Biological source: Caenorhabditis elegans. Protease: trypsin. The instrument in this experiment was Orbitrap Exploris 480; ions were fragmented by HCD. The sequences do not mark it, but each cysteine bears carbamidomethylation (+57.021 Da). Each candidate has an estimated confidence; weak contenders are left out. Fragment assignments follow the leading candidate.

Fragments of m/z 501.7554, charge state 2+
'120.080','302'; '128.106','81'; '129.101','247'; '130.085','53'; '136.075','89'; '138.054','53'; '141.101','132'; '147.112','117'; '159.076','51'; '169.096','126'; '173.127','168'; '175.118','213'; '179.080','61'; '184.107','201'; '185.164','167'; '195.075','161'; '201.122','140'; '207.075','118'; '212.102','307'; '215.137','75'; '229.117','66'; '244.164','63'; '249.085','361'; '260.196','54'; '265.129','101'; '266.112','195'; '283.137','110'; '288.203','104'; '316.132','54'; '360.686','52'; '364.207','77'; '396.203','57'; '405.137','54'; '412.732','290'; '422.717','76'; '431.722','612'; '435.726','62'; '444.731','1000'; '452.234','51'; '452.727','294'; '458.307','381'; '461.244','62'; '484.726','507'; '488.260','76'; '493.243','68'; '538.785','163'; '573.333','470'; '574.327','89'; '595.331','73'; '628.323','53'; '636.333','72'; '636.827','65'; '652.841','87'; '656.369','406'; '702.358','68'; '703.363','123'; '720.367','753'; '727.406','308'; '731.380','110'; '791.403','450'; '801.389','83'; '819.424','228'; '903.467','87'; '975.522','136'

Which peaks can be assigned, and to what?
- y1 +R, 175.118
- y2 +L, 288.203
- y4 +GL, 458.307
- y5 +D, 573.333
- y6 +M[Oxidation], 720.367
- y6 2+, 360.686
- y7 +A, 791.403
- y7 2+, 396.203
- y8 2+ +P, 444.731
- b2 +NP, 212.102
- b3 +A, 283.137
- y6-CH4SO, 656.369
- y6-H2O, 702.358
- y7-CH4SO, 727.406
- y7-CH4SO 2+, 364.207
- y8-CH4SO 2+, 412.732
- y8-H2O 2+, 435.726
- b2-NH3, 195.075
- b3-H2O, 265.129
- b3-NH3, 266.112
- a2, 184.107
- precursor-NH3 2+, 493.243
- internal PA-CO, 141.101
- internal PA, 169.096
- internal PAM[Oxidation], 316.132

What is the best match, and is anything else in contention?
NPAM[Oxidation]DGLLR 0.99

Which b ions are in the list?
b2 and b3.

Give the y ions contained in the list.
y1, y2, y4, y5, y6, y7 and y8.